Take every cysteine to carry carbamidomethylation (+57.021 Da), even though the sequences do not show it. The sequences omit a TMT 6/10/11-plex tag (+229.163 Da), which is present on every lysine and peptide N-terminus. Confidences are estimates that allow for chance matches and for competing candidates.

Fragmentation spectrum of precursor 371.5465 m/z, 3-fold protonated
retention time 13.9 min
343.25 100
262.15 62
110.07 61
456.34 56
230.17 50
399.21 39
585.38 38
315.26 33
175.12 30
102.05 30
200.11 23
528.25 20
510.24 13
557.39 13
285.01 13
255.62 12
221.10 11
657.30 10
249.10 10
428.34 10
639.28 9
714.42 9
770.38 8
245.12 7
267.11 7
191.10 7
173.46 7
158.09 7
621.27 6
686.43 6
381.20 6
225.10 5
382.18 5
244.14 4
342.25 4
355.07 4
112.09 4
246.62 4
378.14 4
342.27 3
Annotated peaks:
343.25 b1
262.15 y2
110.07 imm(H)
456.34 b2
230.17 whole tag
399.21 y3
585.38 b3
315.26 a1
175.12 y1
102.05 imm(E)
200.11 y3(2+)
528.25 y4
510.24 y4-18
557.39 a3
255.62 y4-18(2+)
657.30 y5
249.10 internal-EH-18
428.34 a2
639.28 y5-18
714.42 b4
770.38 y6
245.12 y2-17
267.11 internal-EH
191.10 y3-18(2+)
158.09 y1-17
686.43 a4
381.20 y3-18
225.10 internal-HS
382.18 y3-17
244.14 y2-18
112.09 imm(R-17)
Call: LLEEHSR
Estimated probability: 99%
Formula: C45[13C]4H82N13[15N]O15
Calculated monoisotopic mass: 1111.6189 Da
Error: -1.1 ppm
Share of listed intensity explained: 93%
Source protein: Delta-1-pyrroline-5-carboxylate dehydrogenase, mitochondrial (ALDH4A1, P30038)
Protein positions: 368-374
Order not shown by the fragments: none

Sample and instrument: The material is from Homo sapiens. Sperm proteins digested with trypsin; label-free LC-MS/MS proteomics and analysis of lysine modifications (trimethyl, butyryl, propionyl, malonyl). Sample conditions: material: sperm from semen; clinical group: normal. Protease: trypsin. The fragmentation method was HCD, and the measurements were made on Orbitrap Fusion.